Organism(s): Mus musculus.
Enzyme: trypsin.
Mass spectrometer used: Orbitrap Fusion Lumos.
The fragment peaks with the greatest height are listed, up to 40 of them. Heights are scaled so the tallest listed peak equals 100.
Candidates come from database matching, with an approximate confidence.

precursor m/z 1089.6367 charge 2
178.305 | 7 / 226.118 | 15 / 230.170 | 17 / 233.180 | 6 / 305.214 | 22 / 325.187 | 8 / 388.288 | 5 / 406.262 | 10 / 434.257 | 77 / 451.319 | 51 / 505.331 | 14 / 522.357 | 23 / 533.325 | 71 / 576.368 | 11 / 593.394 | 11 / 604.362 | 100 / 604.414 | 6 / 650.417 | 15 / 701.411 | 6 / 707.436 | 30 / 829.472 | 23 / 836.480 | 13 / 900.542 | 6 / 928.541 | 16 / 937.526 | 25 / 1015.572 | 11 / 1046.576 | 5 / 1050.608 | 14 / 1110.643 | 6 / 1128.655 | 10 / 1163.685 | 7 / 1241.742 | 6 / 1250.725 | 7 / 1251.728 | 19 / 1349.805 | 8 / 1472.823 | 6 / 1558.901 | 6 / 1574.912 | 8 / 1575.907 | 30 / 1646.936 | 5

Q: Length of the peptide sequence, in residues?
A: Peptide length = 16 residues.

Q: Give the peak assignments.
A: y1 +K[+304.2071] at 451.319; y2 +A at 522.357; y3 +A at 593.394; y4 +G at 650.417; y5 +G at 707.436; y6 +E at 836.480; y7 +T at 937.526; y8 +L at 1050.608; y9 +L at 1163.685; y10 +S at 1250.725; y11 +V at 1349.805; y13 +PQ at 1574.912; b1 +[+304.2071]-E at 434.257; b2 +V at 533.325; b3 +A at 604.362; b4 +P at 701.411; b5 +Q at 829.472; b6 +V at 928.541; b7 +S at 1015.572; b8 +L at 1128.655; b9 +L at 1241.742; b8-H2O at 1110.643; a1 at 406.262; a2 at 505.331; a3 at 576.368; a6 at 900.542; internal PQ at 226.118; internal PQV at 325.187; tag ion at 305.214

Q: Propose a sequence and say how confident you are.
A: [+304.2071]-EVAPQVSLLTEGGAAK[+304.2071], probability 0.99

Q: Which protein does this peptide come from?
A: A-kinase anchor protein 13 (Akap13, E9Q394), residues 983 to 998.

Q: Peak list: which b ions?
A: b1, b2, b3, b4, b5, b6, b7, b8 and b9.

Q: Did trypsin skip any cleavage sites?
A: No missed cleavages.

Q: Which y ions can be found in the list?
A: y1, y2, y3, y4, y5, y6, y7, y8, y9, y10, y11 and y13.